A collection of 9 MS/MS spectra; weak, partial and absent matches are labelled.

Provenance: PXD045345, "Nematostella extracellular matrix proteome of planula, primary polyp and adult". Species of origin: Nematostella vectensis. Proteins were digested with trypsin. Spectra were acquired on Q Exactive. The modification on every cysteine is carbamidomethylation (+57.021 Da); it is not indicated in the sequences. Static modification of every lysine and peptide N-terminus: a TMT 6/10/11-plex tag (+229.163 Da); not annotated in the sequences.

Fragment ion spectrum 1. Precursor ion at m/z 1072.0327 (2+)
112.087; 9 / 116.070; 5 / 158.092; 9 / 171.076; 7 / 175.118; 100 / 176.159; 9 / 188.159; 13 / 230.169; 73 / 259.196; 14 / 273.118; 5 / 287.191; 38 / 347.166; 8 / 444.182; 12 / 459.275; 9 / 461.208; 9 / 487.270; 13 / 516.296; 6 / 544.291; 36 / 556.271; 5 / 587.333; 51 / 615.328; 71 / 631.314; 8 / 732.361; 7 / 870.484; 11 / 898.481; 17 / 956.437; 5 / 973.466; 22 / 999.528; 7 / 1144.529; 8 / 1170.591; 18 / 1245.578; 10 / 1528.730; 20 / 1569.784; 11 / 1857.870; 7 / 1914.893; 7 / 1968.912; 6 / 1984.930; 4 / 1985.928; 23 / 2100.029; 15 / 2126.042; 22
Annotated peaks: immonium R-NH3 112.087 | y1-NH3 158.092 | P(+15.99)G internal 171.076 | y1 175.118 | tag ion 230.169 | a1 259.196 | y2-NH3 273.118 | b1 287.191 | y3 347.166 | y4-NH3 444.182 | a3 459.275 | y4 461.208 | b3 487.270 | a4 516.296 | b4 544.291 | P(+15.99)GITGN internal 556.271 | a5 587.333 | b5 615.328 | y6 631.314 | y7 732.361 | a8 870.484 | b8 898.481 | y10-NH3 956.437 | y10 973.466 | b9 999.528 | y12 1144.529 | b11 1170.591 | y13 1245.578 | y16 1528.730
Ranking:
1) GP(+15.99)SGAP(+15.99)GITGNP(+15.99)GATGINGDR | medium, 75%
2) other | very low, 25%

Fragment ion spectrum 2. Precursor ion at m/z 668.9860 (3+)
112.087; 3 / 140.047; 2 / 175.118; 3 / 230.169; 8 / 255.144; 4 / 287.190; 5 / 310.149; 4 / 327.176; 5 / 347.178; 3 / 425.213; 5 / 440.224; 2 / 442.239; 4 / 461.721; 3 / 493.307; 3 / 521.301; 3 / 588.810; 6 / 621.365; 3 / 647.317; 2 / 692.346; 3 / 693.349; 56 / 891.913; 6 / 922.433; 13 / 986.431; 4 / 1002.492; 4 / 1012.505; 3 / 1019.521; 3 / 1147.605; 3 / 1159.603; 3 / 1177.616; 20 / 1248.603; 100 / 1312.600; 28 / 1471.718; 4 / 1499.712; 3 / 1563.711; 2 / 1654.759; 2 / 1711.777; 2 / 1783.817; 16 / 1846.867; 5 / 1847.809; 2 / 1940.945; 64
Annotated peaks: immonium R-NH3 112.087 | y1 175.118 | tag ion 230.169 | y2-NH3 255.144 | b1 287.190 | P(+15.99)GR internal 327.176 | b5++ 347.178 | y4-NH3 425.213 | P(+15.99)GRP(+15.99) internal 440.224 | y4 442.239 | a3 493.307 | b3 521.301 | b5 693.349 | y10-CH4SO 922.433 | y10 986.431 | b8-NH3 1002.492 | b8 1019.521 | y13-CH4SO 1248.603 | y13 1312.600 | b14-CH4SO 1499.712 | b14 1563.711 | y17-CH4SO 1654.759
Ranking:
1) GPHGDP(+15.99)GRP(+15.99)GGP(+15.99)GM(+15.99)P(+15.99)GPR | low, 40%
2) other | low, 60%

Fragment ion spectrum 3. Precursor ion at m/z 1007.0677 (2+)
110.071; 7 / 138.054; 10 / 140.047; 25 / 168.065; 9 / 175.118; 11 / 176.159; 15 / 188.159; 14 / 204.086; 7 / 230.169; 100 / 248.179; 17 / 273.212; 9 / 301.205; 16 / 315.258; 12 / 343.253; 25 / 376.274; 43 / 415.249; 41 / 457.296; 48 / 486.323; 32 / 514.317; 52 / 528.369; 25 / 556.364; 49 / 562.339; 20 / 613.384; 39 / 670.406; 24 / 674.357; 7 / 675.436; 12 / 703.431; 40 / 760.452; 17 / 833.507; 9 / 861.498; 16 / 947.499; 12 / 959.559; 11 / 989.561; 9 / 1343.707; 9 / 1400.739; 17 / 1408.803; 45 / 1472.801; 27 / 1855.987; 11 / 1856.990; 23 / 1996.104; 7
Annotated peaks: tag ion 230.169 | a1 273.212 | b1 301.205 | y1 376.274 | b2 415.249 | a3 486.323 | b3 514.317 | y3 562.339 | b4 613.384 | b5 670.406 | y4-NH3 674.357 | y6 947.499 | y9 1343.707 | y10 1400.739
Ranking:
1) ANVVGPWIQQQ(+0.98)GEK | low, 45%
2) ANVVGPWIQQ(+0.98)QGEK | very low, 20%
3) ANVVGPWIQ(+0.98)QQGEK | very low, 20%
Too few site-determining ions to place the modification firmly.

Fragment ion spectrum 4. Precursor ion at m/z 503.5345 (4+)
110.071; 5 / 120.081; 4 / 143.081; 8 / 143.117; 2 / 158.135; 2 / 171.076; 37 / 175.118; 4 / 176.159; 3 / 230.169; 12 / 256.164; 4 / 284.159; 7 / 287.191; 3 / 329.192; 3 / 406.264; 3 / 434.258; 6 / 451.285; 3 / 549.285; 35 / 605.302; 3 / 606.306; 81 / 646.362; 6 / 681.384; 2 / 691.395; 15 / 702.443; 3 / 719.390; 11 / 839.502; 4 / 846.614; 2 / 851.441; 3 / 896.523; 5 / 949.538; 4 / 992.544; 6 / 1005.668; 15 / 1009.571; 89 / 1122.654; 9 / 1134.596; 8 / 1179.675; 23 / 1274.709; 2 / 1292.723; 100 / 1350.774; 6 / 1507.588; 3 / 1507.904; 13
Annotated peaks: immonium H 110.071 | immonium F 120.081 | P(+15.99)G-CO internal 143.081 | P(+15.99)G internal 171.076 | y1 175.118 | tag ion 230.169 | GIP(+15.99) internal 284.159 | b1 287.191 | a2 406.264 | b2 434.258 | b3 549.285 | b4 606.306 | a5 691.395 | y4 702.443 | b5 719.390 | y5 839.502 | y6 896.523 | y7-NH3 992.544 | y7 1009.571 | y8 1122.654 | y9 1179.675 | y10 1292.723
Ranking:
1) GFDGIP(+15.99)GLP(+15.99)GHKGP(+15.99)R | low, 60%
2) GFDGIP(+15.99)GLP(+15.99)GH(+15.99)KGPR | very low, 10%
3) other | very low, 30%
Too few site-determining ions to place the modification firmly.

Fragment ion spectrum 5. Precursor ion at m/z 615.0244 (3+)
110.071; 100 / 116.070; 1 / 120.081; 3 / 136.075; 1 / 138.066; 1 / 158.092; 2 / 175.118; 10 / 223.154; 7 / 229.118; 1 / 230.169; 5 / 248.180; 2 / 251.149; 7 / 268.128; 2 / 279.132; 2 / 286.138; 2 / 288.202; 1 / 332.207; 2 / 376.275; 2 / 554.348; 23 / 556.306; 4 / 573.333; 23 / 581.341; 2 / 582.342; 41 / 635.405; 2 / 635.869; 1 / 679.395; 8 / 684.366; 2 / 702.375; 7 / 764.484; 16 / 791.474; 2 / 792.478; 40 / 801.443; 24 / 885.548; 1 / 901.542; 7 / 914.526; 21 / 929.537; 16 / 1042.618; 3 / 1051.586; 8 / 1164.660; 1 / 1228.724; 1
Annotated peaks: immonium H 110.071 | y1-NH3 158.092 | y1 175.118 | LH-CO internal 223.154 | VE internal 229.118 | tag ion 230.169 | LH internal 251.149 | PST-H2O internal 268.128 | PST internal 286.138 | y2 288.202 | a4 554.348 | y5-NH3 556.306 | y5 573.333 | b4 582.342 | b10++ 635.869 | b5 679.395 | y6-H2O 684.366 | y6 702.375 | a6 764.484 | b6 792.478 | y7 801.443 | a7 901.542 | y8 914.526 | b7 929.537 | b8 1042.618 | y9 1051.586 | y10 1164.660
Ranking:
1) VN(-17.03)GVPLHLVEPSTLR | medium, 70%
2) other | very low, 30%

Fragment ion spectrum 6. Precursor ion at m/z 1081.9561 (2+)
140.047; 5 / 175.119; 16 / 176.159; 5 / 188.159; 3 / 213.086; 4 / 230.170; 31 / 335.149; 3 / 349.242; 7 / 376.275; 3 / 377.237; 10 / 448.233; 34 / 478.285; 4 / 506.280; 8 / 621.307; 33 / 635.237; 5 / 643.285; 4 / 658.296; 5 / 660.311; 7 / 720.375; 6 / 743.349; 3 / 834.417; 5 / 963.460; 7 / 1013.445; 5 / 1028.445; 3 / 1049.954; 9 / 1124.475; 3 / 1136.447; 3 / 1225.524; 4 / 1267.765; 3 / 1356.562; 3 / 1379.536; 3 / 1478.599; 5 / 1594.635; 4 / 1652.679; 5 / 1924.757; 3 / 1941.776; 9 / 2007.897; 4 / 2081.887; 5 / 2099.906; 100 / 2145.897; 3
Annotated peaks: nothing assigned
Ranking: no confident match

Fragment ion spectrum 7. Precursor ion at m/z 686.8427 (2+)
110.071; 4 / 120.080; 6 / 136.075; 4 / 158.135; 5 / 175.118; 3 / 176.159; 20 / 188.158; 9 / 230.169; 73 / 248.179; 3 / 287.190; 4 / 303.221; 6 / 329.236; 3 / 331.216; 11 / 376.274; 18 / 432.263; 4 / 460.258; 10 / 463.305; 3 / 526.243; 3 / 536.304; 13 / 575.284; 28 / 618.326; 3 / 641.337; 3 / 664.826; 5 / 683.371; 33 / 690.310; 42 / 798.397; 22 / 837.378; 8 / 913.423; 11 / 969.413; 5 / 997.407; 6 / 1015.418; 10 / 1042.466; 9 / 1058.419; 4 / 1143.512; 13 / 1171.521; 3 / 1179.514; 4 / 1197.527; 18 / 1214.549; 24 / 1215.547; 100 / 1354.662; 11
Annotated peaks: immonium F 120.080 | tag ion 230.169 | a1 303.221 | b1 331.216 | y1 376.274 | a2 432.263 | b2 460.258 | y2 536.304 | b3 575.284 | y3 683.371 | b4 690.310 | y4 798.397 | b5 837.378 | y5 913.423 | a6 969.413 | b6 997.407 | y6 1042.466
Ranking:
1) TEDDFCK | high, 99%

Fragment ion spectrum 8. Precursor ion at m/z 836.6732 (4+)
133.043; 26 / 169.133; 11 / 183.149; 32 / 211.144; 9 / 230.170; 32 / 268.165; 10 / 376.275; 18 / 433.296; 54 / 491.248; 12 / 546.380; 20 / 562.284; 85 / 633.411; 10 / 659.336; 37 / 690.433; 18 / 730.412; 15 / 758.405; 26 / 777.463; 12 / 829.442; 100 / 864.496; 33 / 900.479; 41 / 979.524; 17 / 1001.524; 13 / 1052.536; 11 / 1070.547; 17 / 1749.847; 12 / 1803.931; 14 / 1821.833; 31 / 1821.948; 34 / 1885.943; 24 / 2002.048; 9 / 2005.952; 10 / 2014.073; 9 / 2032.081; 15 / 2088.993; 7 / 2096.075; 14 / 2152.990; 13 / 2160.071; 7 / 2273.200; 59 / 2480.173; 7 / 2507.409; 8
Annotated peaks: immonium C(cam) 133.043 | PI-CO internal 183.149 | PI internal 211.144 | tag ion 230.170 | APV internal 268.165 | y1 376.275 | y2 433.296 | b2 491.248 | y3 546.380 | b3 562.284 | y4 633.411 | b4 659.336 | y5 690.433 | a5 730.412 | b5 758.405 | y6 777.463 | b6 829.442 | y7 864.496 | b7 900.479 | y8 979.524 | b8 1001.524 | b9-H2O 1070.547 | b15 1821.833 | y16-CH4SO 1821.948 | y16 1885.943 | b17 2005.952 | y18-CH4SO 2032.081 | b18-CH4SO 2088.993 | y18 2096.075 | b18 2152.990 | b21 2480.173
Ranking:
1) CTAPVAATSCPIPIDLAM(+15.99)VLDSSGSIGK, carrying a calcium ion in place of two protons (+37.947 Da) at an undetermined site | fairly high, 85%
2) other | very low, 15%

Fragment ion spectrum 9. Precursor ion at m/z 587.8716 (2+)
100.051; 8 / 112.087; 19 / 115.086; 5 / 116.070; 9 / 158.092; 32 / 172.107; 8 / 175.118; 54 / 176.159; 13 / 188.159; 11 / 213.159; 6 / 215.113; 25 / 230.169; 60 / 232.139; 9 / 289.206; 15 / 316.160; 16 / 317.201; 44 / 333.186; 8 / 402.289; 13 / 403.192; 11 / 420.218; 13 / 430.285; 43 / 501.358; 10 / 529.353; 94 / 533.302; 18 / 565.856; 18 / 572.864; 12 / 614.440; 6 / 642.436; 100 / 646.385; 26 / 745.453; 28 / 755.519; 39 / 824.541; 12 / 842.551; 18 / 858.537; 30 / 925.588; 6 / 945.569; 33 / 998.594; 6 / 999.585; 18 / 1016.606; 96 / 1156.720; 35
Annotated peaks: immonium R-NH3 112.087 | y1-NH3 158.092 | y1 175.118 | VI internal 213.159 | y2-NH3 215.113 | tag ion 230.169 | y2 232.139 | y3-NH3 316.160 | y3 333.186 | a2 402.289 | y4-NH3 403.192 | y4 420.218 | b2 430.285 | a3 501.358 | b3 529.353 | y5 533.302 | a4 614.440 | b4 642.436 | y6 646.385 | y7 745.453 | b5 755.519 | b6-H2O 824.541 | b6 842.551 | b7-H2O 925.588
Ranking:
1) TVVILSTGR | medium, 75%
2) other | very low, 25%